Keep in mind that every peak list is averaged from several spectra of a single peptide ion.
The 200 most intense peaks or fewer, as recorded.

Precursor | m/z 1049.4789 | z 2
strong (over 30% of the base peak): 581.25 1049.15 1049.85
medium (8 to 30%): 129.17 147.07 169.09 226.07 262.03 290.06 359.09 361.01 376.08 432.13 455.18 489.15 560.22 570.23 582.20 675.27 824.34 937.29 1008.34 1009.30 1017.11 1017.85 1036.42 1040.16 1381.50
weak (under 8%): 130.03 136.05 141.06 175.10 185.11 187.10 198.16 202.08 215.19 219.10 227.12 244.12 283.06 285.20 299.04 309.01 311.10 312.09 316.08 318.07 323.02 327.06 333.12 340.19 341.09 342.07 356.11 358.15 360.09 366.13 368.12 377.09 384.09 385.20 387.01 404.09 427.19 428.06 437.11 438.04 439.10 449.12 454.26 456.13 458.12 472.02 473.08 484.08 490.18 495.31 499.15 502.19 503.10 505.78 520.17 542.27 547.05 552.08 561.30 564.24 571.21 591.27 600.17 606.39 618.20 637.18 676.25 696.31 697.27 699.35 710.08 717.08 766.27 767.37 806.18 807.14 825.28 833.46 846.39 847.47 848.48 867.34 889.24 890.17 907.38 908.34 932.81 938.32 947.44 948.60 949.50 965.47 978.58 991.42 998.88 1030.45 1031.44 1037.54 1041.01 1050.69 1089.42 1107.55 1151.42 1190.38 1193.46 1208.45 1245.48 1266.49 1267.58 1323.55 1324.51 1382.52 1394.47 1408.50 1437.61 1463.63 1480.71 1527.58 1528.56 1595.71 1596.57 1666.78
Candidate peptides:
1. AAM(+15.99)AAADVDDDVLGADPTAHR - 0.99
Modifications: oxidation on M3; Calculated monoisotopic mass: 2096.9433 Da; Order not shown by the fragments: A1-M3, T18-A19
Identified fragments: 175.10 y1; 262.03 a3; 290.06 b3; 312.09 y2; 333.12 a4; 361.01 b4; 366.13 y3-NH3; 404.09 a5; 432.13 b5; 484.08 y4; 503.10 b6; 564.24 y5-NH3; 581.25 y5; 582.20 y5 13C; 600.17 b7-H2O; 618.20 b7; 696.31 y6; 697.27 y6 13C; 699.35 b8-H2O; 767.37 y7; 824.34 y8; 825.28 y8 13C; 937.29 y9; 938.32 y9 13C; 947.44 b10; 1036.42 y10; 1037.54 y10 13C; 1151.42 y11; 1266.49 y12; 1267.58 y12 13C; 1381.50 y13; 1382.52 y13 13C; 1463.63 y14-NH3; 1480.71 y14; 1595.71 y15; 1666.78 y16

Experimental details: Taxonomy: Zea mays. The fragmentation method was HCD. MS2 resolution: low (0.5 m/z tolerance).